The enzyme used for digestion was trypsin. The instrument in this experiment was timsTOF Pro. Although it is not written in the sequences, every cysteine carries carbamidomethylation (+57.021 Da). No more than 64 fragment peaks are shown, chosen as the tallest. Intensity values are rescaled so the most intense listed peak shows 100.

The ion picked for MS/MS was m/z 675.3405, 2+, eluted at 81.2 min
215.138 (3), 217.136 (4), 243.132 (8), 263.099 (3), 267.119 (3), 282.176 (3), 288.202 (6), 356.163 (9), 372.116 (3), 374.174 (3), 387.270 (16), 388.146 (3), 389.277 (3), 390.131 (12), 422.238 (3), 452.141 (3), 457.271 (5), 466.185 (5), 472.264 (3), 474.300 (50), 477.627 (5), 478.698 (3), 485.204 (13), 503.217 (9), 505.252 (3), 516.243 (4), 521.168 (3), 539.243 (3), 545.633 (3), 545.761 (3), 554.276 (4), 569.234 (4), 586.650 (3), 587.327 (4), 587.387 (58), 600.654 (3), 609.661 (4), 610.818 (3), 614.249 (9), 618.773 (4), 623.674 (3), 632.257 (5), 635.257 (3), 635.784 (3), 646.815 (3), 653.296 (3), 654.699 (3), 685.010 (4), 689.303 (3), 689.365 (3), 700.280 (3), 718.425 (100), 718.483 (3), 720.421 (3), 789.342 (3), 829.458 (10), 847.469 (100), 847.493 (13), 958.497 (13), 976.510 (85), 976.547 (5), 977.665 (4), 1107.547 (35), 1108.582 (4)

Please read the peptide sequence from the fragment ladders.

The precursor ion (m/z 675.3405, charge 2+) has a neutral mass of 1348.666 Da.

y-ion ladder, read starting at the C-terminus, from H2O plus a proton (19.018):
y2 288.202: +269.184 = maybe L/I + R; order not shown
y3 387.270: +99.068 = V
y4 474.300: +87.030 = S
y5 587.387: +113.087 = L/I
y6 718.425: +131.038 = M
y7 847.469: +129.044 = E
y8 976.510: +129.041 = E
y9 1107.547: +131.037 = M
Intact peptide (MH+) less the final y ion: 242.13 = maybe E + L/I, or K + N; order not shown

b ladder as read from the N-terminus, with a proton (1.007) as the base:
b2 243.132: +242.125 = maybe E + L/I, or K + N; order not shown
b3 374.174: +131.042 = M
b4 503.217: +129.043 = E
b5 632.257: +129.040 = E

Reading, N- to C-terminus: <242.125>MEEMLSV<269.184> (unresolved stretches are given as masses). I and L are not distinguished.

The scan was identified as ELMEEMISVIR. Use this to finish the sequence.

EL accounts for the 242.125 gap (calc. 242.127).
IR accounts for the 269.184 gap (calc. 269.185).
The peptide's calculated mass is 1348.673 Da.

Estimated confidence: 0.99
Annotated peaks:
m/z 847.469: y7
m/z 718.425: y6
m/z 976.510: y8
m/z 587.387: y5
m/z 474.300: y4
m/z 1107.547: y9
m/z 387.270: y3
m/z 958.497: y8-H2O
m/z 485.204: b4-H2O
m/z 390.131: int(MEE)
m/z 829.458: y7-H2O
m/z 614.249: b5-H2O
m/z 356.163: b3-H2O
m/z 503.217: b4
m/z 243.132: b2
m/z 288.202: y2
m/z 457.271: y4-NH3
m/z 632.257: b5
m/z 554.276: y9(2+)
m/z 521.168: int(MEEM)
m/z 545.761: y9-NH3(2+)
m/z 215.138: a2
m/z 374.174: b3
m/z 610.818: y10(2+)